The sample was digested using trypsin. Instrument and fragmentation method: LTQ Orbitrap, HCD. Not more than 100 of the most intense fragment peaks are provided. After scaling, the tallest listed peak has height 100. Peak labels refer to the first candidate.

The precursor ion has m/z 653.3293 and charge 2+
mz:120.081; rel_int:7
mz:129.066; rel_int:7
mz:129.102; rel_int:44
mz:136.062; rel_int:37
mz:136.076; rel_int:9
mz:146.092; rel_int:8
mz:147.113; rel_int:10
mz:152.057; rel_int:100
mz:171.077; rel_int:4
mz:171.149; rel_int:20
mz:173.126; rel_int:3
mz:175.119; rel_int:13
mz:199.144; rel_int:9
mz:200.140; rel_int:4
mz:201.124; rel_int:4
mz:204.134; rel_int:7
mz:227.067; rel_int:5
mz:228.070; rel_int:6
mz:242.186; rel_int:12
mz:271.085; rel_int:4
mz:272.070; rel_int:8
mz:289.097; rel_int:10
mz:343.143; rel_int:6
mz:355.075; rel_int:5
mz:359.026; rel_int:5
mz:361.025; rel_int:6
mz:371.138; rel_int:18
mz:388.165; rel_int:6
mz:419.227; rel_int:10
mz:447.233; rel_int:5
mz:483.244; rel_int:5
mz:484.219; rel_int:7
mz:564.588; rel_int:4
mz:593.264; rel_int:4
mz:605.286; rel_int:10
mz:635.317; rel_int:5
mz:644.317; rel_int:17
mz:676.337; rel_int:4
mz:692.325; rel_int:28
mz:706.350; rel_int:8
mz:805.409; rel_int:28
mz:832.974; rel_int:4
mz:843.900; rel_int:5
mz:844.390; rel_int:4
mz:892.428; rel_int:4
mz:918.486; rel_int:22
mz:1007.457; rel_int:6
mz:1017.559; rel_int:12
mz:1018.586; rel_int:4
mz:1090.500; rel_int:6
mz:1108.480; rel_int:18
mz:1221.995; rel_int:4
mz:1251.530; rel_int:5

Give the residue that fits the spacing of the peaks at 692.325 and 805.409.
A gap of 113.084 fits leucine or isoleucine (L/I), residue mass 113.084.

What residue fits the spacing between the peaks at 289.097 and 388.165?
The step is 99.068; valine (V) has residue mass 99.068 and matches it.

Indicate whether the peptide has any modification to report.
Yes, record carbamidomethylation on C2.

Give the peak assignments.
129.102 is y1-H2O, 147.113 is y1, 204.134 is y2, 271.085 is b2-H2O, 272.070 is b2-NH3, 289.097 is b2, 371.138 is b3-NH3, 388.165 is b3, 419.227 is y5, 483.244 is b4-H2O, 484.219 is b4-NH3, 605.286 is y7, 644.317 is p-H2O(2+), 692.325 is y8, 805.409 is y9, 918.486 is y10, 1017.559 is y11

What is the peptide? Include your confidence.
  QC(cam)VIISGESGAGK - very strong

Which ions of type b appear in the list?
b2 and b3.

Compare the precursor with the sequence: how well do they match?
+3.5 ppm, based on a calculated m/z of 653.3270.

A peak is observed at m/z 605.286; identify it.
mz=605.286; ion=y7; description=the last 7 residues (GESGAGK), charge 1+